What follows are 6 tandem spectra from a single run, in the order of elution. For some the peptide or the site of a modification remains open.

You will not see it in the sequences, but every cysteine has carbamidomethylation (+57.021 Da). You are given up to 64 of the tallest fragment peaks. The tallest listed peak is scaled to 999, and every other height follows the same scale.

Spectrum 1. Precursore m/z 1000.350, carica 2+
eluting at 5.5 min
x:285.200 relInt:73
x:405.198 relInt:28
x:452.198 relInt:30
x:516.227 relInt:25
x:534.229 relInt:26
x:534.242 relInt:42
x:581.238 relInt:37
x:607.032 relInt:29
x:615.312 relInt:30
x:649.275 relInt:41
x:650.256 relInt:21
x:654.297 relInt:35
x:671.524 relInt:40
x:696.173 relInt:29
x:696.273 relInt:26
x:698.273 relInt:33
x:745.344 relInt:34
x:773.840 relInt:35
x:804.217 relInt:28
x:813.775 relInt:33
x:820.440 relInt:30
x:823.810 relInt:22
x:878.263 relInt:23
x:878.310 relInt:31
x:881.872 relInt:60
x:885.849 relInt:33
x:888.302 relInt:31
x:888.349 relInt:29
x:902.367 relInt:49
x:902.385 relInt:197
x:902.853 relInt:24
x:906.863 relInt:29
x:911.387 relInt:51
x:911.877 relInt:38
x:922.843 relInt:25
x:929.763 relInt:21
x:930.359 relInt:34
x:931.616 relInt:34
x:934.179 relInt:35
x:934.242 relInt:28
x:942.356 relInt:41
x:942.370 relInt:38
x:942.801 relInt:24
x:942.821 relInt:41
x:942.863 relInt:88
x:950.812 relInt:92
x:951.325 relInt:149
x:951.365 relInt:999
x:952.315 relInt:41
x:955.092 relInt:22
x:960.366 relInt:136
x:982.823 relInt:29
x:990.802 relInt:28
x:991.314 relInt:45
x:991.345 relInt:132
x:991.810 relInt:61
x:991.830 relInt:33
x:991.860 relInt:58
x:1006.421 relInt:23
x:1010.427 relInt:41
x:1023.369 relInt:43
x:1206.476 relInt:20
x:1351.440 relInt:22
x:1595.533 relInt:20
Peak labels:
405.198 → y(3)
534.242 → y(4)
649.275 → y(5)
285.200 → b(2)
452.198 → b(3)
581.238 → b(4)
696.273 → b(5)
1351.440 → b(10)
1595.533 → b(12)
516.227 → y(4)-H2O
1206.476 → y(10)-H3PO4
1023.369 → b(8)-H3PO4
878.310 → b(14)-H3PO4^2+
951.365 → parent-H3PO4^2+
991.345 → parent-H2O^2+
991.830 → parent-NH3^2+
Match: KRS(ph)EDES(ph)ETEDEEEK
Match confidence: good, 90%
Next best: KRS(ph)EDESET(ph)EDEEEK - speculative, 5%
Modifications: phosphorylation on S3 and phosphorylation on S7 | Residues whose order the peaks leave open: K1-R2, E6-E10, E13-K15

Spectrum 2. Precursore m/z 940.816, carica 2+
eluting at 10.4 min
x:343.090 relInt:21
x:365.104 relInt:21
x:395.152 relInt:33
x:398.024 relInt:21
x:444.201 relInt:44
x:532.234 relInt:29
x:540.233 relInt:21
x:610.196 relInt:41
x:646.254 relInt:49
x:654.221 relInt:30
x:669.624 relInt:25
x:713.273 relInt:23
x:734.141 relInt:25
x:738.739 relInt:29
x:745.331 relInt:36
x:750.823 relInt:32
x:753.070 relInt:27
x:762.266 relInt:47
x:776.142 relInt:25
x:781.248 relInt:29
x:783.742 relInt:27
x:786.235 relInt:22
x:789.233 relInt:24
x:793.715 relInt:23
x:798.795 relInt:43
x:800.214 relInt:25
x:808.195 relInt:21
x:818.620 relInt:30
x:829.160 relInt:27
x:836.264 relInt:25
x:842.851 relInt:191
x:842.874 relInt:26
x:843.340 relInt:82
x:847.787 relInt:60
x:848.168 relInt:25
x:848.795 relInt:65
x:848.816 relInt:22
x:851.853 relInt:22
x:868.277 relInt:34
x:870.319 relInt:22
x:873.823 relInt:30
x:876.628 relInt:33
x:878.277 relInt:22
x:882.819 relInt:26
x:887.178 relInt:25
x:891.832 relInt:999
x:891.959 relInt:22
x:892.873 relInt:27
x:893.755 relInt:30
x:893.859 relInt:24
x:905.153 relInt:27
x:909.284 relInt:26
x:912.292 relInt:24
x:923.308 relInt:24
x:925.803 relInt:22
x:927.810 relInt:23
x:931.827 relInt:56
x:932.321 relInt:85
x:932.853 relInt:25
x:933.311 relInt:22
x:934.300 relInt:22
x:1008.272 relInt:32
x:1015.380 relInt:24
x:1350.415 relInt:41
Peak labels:
444.201 → y(3)
646.254 → y(5)
745.331 → y(6)
847.787 → y(14)^2+
654.221 → b(6)
1350.415 → b(12)
798.795 → y(14)-H3PO4^2+
909.284 → b(9)-H3PO4
891.832 → parent-H3PO4^2+
931.827 → parent-H2O^2+
932.321 → parent-NH3^2+
Match: ADGDS(ph)KGS(ph)EEVDSHCK
Match confidence: good, 90%
Next best: n/a
Modifications: phosphorylation on S5 and phosphorylation on S8 | Residues whose order the peaks leave open: A1-D2, G3-K6, G7-E10, H14-K16

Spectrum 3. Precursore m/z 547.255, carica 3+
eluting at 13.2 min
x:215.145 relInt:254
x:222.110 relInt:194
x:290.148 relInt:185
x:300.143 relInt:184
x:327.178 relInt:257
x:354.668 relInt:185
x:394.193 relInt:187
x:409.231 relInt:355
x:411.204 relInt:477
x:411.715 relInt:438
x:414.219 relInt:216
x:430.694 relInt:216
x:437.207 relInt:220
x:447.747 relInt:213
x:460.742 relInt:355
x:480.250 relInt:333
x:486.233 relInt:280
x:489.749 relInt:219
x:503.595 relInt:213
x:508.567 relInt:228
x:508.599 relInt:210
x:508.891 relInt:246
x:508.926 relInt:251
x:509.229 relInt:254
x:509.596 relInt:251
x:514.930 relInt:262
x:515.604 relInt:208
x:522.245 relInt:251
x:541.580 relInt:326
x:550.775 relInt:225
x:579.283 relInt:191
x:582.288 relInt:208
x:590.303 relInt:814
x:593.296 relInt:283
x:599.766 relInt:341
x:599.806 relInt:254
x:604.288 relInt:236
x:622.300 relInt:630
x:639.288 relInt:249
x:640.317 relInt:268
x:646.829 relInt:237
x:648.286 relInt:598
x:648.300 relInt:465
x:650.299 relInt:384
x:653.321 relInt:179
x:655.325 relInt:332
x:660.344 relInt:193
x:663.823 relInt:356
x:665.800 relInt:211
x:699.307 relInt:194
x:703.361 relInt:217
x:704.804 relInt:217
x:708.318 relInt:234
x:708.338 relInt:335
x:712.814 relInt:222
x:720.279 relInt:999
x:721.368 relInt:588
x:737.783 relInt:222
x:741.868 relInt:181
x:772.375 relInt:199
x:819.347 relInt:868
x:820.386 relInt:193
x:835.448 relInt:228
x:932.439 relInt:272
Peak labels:
409.231 → y(3)
720.279 → y(6)
819.347 → y(7)
932.439 → y(8)
599.766 → y(10)^2+
648.300 → y(11)^2+
712.814 → y(12)^2+
579.283 → b(5)
290.148 → b(5)^2+
708.338 → b(6)
354.668 → b(6)^2+
411.204 → b(7)^2+
460.742 → b(8)^2+
622.300 → y(6)-H3PO4
721.368 → y(7)-H3PO4
522.245 → y(9)-H2O^2+
550.775 → y(10)-H3PO4^2+
639.288 → y(11)-H2O^2+
663.823 → y(12)-H3PO4^2+
480.250 → b(9)-H2O^2+
541.580 → parent-NH3^3+
Match: SKEPHELVGSS(ph)PHR
Match confidence: good, 95%
Next best: n/a
Modifications: phosphorylation on S11 | Residues whose order the peaks leave open: S1-K2, G9-S11, P12-R14

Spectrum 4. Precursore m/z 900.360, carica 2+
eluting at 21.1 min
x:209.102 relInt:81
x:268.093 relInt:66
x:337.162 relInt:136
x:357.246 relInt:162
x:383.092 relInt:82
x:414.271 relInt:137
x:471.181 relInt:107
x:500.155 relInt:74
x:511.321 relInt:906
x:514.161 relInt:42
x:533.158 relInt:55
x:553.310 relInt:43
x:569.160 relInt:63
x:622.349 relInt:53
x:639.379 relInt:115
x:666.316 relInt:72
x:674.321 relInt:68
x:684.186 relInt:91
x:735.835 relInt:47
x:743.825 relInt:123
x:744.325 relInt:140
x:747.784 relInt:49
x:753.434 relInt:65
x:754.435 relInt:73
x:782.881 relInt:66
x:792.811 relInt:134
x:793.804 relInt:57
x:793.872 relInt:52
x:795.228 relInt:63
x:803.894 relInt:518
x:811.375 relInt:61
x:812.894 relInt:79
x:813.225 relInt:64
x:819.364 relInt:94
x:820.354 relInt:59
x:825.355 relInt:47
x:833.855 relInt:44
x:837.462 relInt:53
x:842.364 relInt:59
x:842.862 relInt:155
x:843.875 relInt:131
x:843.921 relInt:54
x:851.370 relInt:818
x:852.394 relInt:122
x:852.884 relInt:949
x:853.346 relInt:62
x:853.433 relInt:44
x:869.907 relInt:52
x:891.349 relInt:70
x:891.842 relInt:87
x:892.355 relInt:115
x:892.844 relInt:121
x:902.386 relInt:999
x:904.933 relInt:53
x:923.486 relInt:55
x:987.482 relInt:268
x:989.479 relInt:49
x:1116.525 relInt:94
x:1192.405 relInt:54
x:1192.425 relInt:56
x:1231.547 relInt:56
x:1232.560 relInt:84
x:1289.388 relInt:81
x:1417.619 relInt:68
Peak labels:
357.246 → y(3)
414.271 → y(4)
511.321 → y(5)
639.379 → y(6)
753.434 → y(7)
987.482 → y(9)
1116.525 → y(10)
1231.547 → y(11)
1417.619 → y(13)
792.811 → y(14)^2+
383.092 → b(3)
569.160 → b(5)
684.186 → b(6)
813.225 → b(7)
1289.388 → b(11)
622.349 → y(6)-NH3
923.486 → y(9)-CH4SO
743.825 → y(14)-H3PO4^2+
471.181 → b(5)-H3PO4
795.228 → b(7)-H2O
851.370 → parent-H3PO4^2+
891.349 → parent-H2O^2+
891.842 → parent-NH3^2+
744.325 → y(14)-H3PO4^2+ 13C
1232.560 → y(11) 13C
Match: SQS(ph)GEDESM(ox)NQPGPIK
Match confidence: good, 90%
Next best: S(ph)QSGEDESM(ox)NQPGPIK - speculative, 5%
Modifications: phosphorylation on S3 and oxidation on M9 | Residues whose order the peaks leave open: S1-Q2, G4-E5, S8-M9, P14-K16

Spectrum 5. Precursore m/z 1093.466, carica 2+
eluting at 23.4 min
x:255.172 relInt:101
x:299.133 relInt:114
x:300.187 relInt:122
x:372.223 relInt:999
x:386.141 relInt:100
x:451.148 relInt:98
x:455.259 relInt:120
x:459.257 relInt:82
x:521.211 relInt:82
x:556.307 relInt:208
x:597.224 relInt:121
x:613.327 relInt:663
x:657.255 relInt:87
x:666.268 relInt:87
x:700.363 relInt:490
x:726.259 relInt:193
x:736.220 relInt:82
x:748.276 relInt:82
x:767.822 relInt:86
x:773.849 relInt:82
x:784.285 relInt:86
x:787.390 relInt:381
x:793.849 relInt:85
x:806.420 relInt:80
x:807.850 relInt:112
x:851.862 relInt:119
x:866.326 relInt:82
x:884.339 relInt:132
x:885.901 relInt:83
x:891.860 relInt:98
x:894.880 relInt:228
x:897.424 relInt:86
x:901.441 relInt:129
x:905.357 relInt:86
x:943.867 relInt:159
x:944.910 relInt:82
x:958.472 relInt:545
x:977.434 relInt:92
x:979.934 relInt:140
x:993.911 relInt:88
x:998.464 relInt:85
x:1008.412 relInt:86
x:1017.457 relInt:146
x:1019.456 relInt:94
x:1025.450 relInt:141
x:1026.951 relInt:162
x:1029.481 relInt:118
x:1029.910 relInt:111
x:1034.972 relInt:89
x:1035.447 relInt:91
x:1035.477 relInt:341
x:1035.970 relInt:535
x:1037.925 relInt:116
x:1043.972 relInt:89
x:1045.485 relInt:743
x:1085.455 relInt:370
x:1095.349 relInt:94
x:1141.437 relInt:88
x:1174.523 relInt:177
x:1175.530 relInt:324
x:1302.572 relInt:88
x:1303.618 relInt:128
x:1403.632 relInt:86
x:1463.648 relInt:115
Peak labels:
372.223 → y(4)
459.257 → y(5)
556.307 → y(6)
613.327 → y(7)
700.363 → y(8)
787.390 → y(9)
901.441 → y(10)
958.472 → y(11)
1045.485 → y(12)
1174.523 → y(13)
1302.572 → y(14)
1403.632 → y(15)
943.867 → y(19)^2+
300.187 → b(3)
884.339 → b(8)
1141.437 → b(10)
807.850 → y(17)-H2O^2+
894.880 → y(19)-H3PO4^2+
866.326 → b(8)-H2O
Match: LSVSS(ph)NDTQESGNSSGPSPGAK
Match confidence: fair, 70%
Next best: LSVS(ph)SNDTQESGNSSGPSPGAK - speculative, 25%

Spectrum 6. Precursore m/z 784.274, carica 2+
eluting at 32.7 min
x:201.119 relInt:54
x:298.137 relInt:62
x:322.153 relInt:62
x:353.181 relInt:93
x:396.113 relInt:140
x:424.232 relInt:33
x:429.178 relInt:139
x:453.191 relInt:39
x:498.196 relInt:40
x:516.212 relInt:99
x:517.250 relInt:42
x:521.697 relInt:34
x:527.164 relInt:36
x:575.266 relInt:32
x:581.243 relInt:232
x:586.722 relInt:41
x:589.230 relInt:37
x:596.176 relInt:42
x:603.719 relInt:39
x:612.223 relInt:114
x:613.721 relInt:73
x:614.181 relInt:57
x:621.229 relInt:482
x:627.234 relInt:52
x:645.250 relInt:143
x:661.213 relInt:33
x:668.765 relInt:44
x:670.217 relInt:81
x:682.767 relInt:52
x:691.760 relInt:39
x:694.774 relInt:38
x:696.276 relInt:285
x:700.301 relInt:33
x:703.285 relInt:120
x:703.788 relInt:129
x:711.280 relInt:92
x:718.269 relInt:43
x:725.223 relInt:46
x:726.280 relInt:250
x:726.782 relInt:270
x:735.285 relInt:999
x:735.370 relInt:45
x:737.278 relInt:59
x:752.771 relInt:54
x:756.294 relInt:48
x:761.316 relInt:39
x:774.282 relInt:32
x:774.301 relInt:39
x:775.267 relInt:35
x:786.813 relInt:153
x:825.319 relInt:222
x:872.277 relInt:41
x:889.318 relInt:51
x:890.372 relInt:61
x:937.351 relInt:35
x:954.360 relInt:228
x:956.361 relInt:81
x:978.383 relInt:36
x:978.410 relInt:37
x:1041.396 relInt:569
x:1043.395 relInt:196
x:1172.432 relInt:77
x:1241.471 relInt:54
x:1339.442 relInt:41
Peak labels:
322.153 → y(2)
453.191 → y(3)
581.243 → y(4)
696.276 → y(5)
825.319 → y(6)
954.360 → y(7)
1041.396 → y(8)
1172.432 → y(9)
586.722 → y(9)^2+
1339.442 → y(10)
670.217 → y(10)^2+
396.113 → b(3)
614.181 → b(5)
872.277 → b(7)
517.250 → y(4)-CH4SO
761.316 → y(6)-CH4SO
1241.471 → y(10)-H3PO4
621.229 → y(10)-H3PO4^2+
661.213 → y(10)-H2O^2+
298.137 → b(3)-H3PO4
429.178 → b(4)-H3PO4
516.212 → b(5)-H3PO4
596.176 → b(5)-H2O
645.250 → b(6)-H3PO4
725.223 → b(6)-H2O
774.301 → b(7)-H3PO4
889.318 → b(8)-H3PO4
201.119 → a(2)
735.285 → parent-H3PO4^2+
775.267 → parent-H2O^2+
Match: DLS(ph)MSEEDQMM(ox)R
Match confidence: good, 95%
Next best: DLS(ph)MSEEDQM(ox)MR - speculative, 5%
Modifications: phosphorylation on S3 and oxidation on M11 | Residues whose order the peaks leave open: D1-L2, M11-R12

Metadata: Material from Homo sapiens was analysed. Tissue ground in liquid nitrogen, Triton X-100 lysis, TCA precipitation, trypsin digestion; IMAC phosphopeptide enrichment for phosphoproteome; nanoElute nanoLC on 25 cm C18 column, timsTOF Pro in PASEF mode. Digestion was done with trypsin.